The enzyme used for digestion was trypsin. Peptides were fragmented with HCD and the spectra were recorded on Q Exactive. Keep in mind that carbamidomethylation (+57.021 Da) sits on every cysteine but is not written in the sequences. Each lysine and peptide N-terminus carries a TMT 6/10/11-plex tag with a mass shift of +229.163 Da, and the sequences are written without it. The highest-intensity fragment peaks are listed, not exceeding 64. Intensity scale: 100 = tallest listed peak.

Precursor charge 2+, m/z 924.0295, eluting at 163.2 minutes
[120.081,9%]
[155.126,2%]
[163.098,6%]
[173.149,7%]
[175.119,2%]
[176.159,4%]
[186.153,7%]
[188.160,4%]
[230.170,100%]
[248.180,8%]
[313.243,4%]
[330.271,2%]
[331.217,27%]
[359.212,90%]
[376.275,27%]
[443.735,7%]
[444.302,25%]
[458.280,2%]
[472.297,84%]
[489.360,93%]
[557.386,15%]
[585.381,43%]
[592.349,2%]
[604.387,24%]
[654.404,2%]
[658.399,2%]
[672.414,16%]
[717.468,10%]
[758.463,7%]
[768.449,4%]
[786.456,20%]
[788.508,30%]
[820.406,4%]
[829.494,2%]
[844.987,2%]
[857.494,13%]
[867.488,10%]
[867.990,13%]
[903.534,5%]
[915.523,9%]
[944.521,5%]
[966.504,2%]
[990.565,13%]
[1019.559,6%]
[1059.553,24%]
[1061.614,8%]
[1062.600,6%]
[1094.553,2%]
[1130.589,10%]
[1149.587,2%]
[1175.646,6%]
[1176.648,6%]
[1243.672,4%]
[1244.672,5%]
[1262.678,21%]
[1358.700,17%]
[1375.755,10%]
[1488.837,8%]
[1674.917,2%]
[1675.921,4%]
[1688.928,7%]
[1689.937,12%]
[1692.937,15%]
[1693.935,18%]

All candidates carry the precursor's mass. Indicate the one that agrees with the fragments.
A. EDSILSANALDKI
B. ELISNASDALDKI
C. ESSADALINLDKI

ELISNASDALDKI, option B. The number of matched b and y ions is 10 for A, 21 for B and 8 for C.

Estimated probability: 99%
Identified fragments: tag ion = 230.170 | y2 = 489.360 | b1 = 359.212 | b2 = 472.297 | b3 = 585.381 | y5 = 788.508 | a1 = 331.217 | a2 = 444.302 | y3 = 604.387 | b8 = 1059.553 | y10 = 1262.678 | b5 = 786.456 | b11 = 1358.700 | b4 = 672.414 | a3 = 557.386 | b6 = 857.494 | y7 = 990.565 | y11 = 1375.755 | y4 = 717.468 | b9 = 1130.589 | p-NH3(2+) = 915.523 | y12 = 1488.837 | a5 = 758.463 | y9 isotope = 1176.648 | y9 = 1175.646 | y6 = 903.534 | y10-H2O = 1244.672 | b7 = 944.521 | b5-H2O = 768.449 | b10 = 1243.672 | b4-H2O = 654.404 | a6 = 829.494